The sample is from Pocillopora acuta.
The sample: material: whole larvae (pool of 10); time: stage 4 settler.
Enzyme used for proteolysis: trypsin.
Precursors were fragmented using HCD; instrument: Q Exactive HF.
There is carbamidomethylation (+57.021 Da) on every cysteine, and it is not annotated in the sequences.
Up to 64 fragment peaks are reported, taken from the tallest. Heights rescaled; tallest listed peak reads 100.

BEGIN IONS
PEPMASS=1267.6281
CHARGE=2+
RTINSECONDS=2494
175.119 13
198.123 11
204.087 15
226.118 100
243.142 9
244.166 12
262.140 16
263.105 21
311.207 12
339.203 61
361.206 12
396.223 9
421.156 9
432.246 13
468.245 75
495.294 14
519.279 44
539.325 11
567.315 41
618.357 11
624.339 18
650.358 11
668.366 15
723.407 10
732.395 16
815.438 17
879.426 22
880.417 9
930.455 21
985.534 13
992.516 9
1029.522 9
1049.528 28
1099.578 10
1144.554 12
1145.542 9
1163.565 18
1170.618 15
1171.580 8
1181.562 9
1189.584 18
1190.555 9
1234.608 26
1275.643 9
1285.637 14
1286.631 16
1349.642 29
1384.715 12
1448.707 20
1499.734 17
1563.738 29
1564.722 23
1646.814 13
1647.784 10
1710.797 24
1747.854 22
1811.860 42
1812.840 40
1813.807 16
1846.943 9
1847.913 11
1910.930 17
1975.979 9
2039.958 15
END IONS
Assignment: GVPQIEVTFDVDANGIM[+15.9949]NVSAVDK
Assignment confidence: 99%
Calculated mass: 2533.2370 Da; Explained intensity: 63%; Observed mass: 2533.242 Da; Stretches of unproven order: G1-V2, P3-I5, D23-K24
Explained peaks:
mz,ion
468.245,internal PQIE
339.203,internal PQI
519.279,y5
1811.860,y17
567.315,internal PQIEV
1349.642,y13
1563.738,y15
1049.528,y10
1234.608,y12
1710.797,y16
879.426,y8
1747.854,y17-CH4SO
1448.707,y14
1189.584,y22(2+)
1163.565,y11
624.339,b6
1499.734,y15-CH4SO
1910.930,y18
1286.631,y13-CH4SO isotope
262.140,y2
732.395,y7
2039.958,y19
668.366,internal PQIEVT
1170.618,y12-CH4SO
495.294,b5
1285.637,y13-CH4SO
432.246,y4
1646.814,y16-CH4SO
985.534,y10-CH4SO
1384.715,y14-CH4SO
361.206,y3
618.357,y6
1099.578,y11-CH4SO
723.407,b7
1975.979,y19-CH4SO
992.516,y9